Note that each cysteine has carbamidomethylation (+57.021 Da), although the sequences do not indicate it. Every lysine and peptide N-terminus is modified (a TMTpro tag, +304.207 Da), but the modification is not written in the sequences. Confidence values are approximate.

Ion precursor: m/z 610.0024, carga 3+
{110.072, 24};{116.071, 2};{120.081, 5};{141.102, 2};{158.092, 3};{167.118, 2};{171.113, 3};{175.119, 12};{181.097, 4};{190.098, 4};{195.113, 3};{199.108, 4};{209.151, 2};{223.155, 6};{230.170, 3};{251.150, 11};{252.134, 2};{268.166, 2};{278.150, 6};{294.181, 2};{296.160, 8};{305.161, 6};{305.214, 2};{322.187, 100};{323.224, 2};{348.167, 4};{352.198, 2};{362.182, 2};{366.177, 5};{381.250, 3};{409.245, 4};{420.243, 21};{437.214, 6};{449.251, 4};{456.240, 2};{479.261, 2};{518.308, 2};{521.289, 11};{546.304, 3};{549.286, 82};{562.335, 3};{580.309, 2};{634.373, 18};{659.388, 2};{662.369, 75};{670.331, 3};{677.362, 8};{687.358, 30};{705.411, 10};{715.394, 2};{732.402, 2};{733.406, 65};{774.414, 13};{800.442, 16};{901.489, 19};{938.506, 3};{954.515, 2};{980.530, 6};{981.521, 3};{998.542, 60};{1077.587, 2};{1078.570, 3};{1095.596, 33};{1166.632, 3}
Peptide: DELAPPTLHLDFR
Probability: 0.99
PTMs: only the fixed ones; Theoretical neutral mass: 1826.9851 Da; Explained intensity: 93%; Cleavages seen: 11 of 12; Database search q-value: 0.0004; Taxon: Homo sapiens; Observed mass: 1826.985 Da; Stretches of unproven order: H9-L10
Annotation: 322.187 y2; 549.286 b2; 662.369 b3; 733.406 b4; 998.542 y8; 1095.596 y9; 687.358 y5; 110.072 immonium H; 420.243 b1; 901.489 y7; 634.373 a3; 800.442 y6; 175.119 y1; 521.289 a2; 251.150 int. LH; 705.411 a4; 296.160 int. PPT; 677.362 int. PTLHLD; 278.150 int. PPT-H2O; 980.530 y8-H2O; 437.214 y3; 305.161 y2-NH3; 223.155 int. LH-CO; 366.177 int. HLD; 120.081 immonium F; 199.108 int. PT; 449.251 int. PTLH; 181.097 int. PT-H2O; 409.245 int. PPTL; 171.113 int. PT-CO; 158.092 y1-NH3; 546.304 int. PPTLH; 981.521 y8-NH3; 670.331 y5-NH3; 195.113 int. PP; 562.335 int. PTLHL; 1078.570 y9-NH3; 1166.632 y10; 352.198 int. TLH; 659.388 int. PPTLHL; 479.261 int. LHLD; 1077.587 y9-H2O; 305.214 tag ion; 167.118 int. PP-CO; 715.394 b4-H2O

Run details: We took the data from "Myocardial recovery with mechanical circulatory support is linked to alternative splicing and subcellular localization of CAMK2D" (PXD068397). The biological material was derived from Homo sapiens. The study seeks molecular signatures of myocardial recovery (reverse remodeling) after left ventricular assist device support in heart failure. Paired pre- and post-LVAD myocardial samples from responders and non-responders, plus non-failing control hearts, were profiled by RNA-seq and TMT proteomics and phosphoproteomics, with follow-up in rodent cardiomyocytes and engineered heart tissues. The digestion used trypsin. The experiment used Q Exactive HF-X as its mass spectrometer. Fragment peaks have been charge-reduced to 1+ wherever their charge could be determined.